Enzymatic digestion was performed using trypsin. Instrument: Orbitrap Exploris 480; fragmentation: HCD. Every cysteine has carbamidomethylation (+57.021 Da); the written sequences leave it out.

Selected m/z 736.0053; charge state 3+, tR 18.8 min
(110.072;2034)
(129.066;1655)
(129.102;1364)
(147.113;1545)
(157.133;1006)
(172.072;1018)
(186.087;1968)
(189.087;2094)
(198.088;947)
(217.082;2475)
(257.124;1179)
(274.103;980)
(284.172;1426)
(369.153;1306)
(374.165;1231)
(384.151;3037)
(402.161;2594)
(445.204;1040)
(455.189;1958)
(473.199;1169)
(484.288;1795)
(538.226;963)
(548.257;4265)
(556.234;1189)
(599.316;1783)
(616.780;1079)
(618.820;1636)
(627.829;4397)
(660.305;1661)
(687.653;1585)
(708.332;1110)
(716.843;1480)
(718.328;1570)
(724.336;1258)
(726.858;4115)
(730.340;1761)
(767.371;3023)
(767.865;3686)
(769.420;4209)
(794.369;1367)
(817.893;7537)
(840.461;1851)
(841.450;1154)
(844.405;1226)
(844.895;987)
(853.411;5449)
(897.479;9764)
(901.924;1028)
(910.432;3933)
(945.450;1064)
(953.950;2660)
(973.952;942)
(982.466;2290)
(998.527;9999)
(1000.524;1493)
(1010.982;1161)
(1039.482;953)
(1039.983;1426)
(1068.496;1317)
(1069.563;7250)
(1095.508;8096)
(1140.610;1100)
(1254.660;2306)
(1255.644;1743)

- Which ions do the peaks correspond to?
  {"110.072": "imm(H)", "129.066": "b2", "129.102": "y1-H2O", "147.113": "y1", "172.072": "int(GGG)", "186.087": "b3", "189.087": "int(TS)", "369.153": "b6-H2O", "374.165": "int(SNAT)", "548.257": "y12^2+", "660.305": "y14^2+", "708.332": "y15-NH3^2+", "716.843": "y15^2+", "730.340": "precursor-NH3^3+", "767.371": "y16^2+", "794.369": "y9", "817.893": "y17^2+", "844.405": "y18-H2O^2+", "844.895": "y18-NH3^2+", "853.411": "y18^2+", "901.924": "y19-NH3^2+", "910.432": "y19^2+", "953.950": "y20^2+", "973.952": "y21-NH3^2+", "982.466": "y21^2+", "1039.482": "y23^2+", "1039.983": "y23^2+ isotope", "1095.508": "y12"}

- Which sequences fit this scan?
  AGGGGSNATTLSHPGFGTSGGSSNK
P(correct): 90%

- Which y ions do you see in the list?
  y1, y9, y12, y14, y15, y16, y17, y18, y19, y20, y21 and y23.

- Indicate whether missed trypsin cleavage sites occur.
  The peptide contains none.

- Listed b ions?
  b2 and b3.

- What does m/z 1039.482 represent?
  mz=1039.482; ion=y23^2+; description=the last 23 residues (GGGSNATTLSHPGFGTSGGSSNK), charge 2+